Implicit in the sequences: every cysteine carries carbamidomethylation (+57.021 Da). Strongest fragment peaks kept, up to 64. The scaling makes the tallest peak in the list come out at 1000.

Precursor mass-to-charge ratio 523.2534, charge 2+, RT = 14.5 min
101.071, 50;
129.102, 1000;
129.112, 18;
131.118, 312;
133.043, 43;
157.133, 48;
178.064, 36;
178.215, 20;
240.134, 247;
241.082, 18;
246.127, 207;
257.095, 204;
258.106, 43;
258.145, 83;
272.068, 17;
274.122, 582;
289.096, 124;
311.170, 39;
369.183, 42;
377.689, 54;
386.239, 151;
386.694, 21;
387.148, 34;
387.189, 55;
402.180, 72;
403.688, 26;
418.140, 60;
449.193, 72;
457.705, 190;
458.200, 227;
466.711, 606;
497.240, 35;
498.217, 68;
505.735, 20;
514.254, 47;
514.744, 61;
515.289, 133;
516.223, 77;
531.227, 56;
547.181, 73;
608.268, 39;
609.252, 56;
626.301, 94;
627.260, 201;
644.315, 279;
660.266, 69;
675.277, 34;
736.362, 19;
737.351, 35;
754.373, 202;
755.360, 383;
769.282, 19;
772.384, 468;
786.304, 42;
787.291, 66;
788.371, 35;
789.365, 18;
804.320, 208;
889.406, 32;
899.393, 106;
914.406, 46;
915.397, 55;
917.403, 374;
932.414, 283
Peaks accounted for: no ion series assigned
Best candidate: not identified

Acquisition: Recorded for this sample: run type: standard; material: synthetic tryptic peptide pool. The mass spectrometer used was Orbitrap Fusion ETD, with HCD as the fragmentation method. Sample: chemically synthesised peptides.